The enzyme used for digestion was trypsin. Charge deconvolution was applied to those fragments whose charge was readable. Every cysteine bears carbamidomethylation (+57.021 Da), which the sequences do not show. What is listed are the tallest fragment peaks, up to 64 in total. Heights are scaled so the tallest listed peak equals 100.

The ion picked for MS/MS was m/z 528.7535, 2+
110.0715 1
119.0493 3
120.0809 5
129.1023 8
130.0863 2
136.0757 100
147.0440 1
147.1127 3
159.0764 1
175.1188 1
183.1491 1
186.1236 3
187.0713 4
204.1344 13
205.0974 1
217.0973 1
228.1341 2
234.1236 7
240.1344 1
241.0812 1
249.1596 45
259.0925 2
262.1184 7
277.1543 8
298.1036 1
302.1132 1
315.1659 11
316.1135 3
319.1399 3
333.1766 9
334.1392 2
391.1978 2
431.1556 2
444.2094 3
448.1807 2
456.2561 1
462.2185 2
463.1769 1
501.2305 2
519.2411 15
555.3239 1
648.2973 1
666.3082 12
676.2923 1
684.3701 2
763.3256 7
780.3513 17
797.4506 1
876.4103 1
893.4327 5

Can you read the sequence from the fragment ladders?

Precursor m/z 528.7535 at 2+ works out to 1055.492 Da neutral mass.

y series, C-terminal end first, starting from the mass of water plus a proton (19.018):
y1 147.1127: +128.0949 = K
y2 204.1344: +57.0217 = G
y3 333.1766: +129.0422 = E
y4 462.2185: +129.0419 = E
y5 519.2411: +57.0226 = G
y6 666.3082: +147.0671 = F
y7 780.3513: +114.0431 = N
y8 893.4327: +113.0814 = L/I
What is left from the last y ion to MH+: 163.07 = Y

b series, N-terminal residue first, counted from a proton (1.007):
b2 277.1543: +276.1470 = possibly L/I + Y (order not shown)
b3 391.1978: +114.0435 = N

YLNFGEEGK matches; calculated mass 1055.492 Da. These steps cannot tell L from I.

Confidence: 99%
Peak annotations: {"imm. F": 120.0809, "y1-H2O": 129.1023, "y1-NH3": 130.0863, "imm. Y": 136.0757, "y1": 147.1127, "int. GE-CO": 159.0764, "y2-H2O": 186.1236, "int. GE": 187.0713, "y2": 204.1344, "int. FG": 205.0974, "int. LN": 228.1341, "int. NF-CO": 234.1236, "int. EE-H2O": 241.0812, "a2": 249.1596, "int. EE": 259.0925, "int. NF": 262.1184, "b2": 277.1543, "int. GEE-H2O": 298.1036, "y3-H2O": 315.1659, "int. GEE": 316.1135, "int. NFG": 319.1399, "y3": 333.1766, "int. FGE": 334.1392, "b3": 391.1978, "y4-H2O": 444.2094, "int. NFGE": 448.1807, "y4": 462.2185, "y5-H2O": 501.2305, "y5": 519.2411, "y6-H2O": 648.2973, "y6": 666.3082, "y7-NH3": 763.3256, "y7": 780.3513, "y8-NH3": 876.4103, "y8": 893.4327}